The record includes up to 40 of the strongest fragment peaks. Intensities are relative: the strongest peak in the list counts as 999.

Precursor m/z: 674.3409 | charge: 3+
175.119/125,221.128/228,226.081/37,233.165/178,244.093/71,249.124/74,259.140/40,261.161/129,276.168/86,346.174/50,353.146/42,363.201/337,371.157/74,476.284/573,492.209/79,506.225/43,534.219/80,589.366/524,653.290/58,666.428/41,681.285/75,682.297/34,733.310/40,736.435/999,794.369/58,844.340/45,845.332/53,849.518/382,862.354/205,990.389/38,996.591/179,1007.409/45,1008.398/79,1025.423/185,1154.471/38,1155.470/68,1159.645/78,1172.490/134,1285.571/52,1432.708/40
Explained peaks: 175.12 y1 +R, 276.17 y2 +T, 363.20 y3 +S, 476.28 y4 +L, 589.37 y5 +L, 736.44 y6 +F, 849.52 y7 +I, 996.59 y8 +F, 1159.65 y9 +Y, 249.12 b2 +TF, 492.21 b4 +NE, 733.31 b7 +PGS, 862.35 b8 +E, 1025.42 b9 +Y, 1172.49 b10 +F, 1285.57 b11 +I, 259.14 y2-NH3, 346.17 y3-NH3, 844.34 b8-H2O, 845.33 b8-NH3, 1007.41 b9-H2O, 1008.40 b9-NH3, 1154.47 b10-H2O, 1155.47 b10-NH3, 221.13 a2, 226.08 internal-NE-H2O, 233.17 internal-FI-CO, 244.09 internal-NE, 261.16 internal-FI, 371.16 internal-EPGS, 534.22 internal-PGSEY, 681.29 internal-PGSEYF
Proposed peptide: TFNEPGSEYFIFLLSTR (prob. 99%)
Modified residues: none | Elemental formula: C95H137N21O28 | Theoretical neutral mass: 2019.9942 Da | Mass error: +3.3 ppm | Intensity explained: 94% | Bonds covered: 12 of 16 | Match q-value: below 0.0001 | Neutral mass: 2020.001 Da | Residues the ladder does not order: T1-F2, N3-E4, P5-S7

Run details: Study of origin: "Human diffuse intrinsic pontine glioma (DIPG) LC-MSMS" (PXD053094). The material is from Homo sapiens. Proteins were digested with trypsin. Recorded with HCD fragmentation (instrument: Q Exactive HF).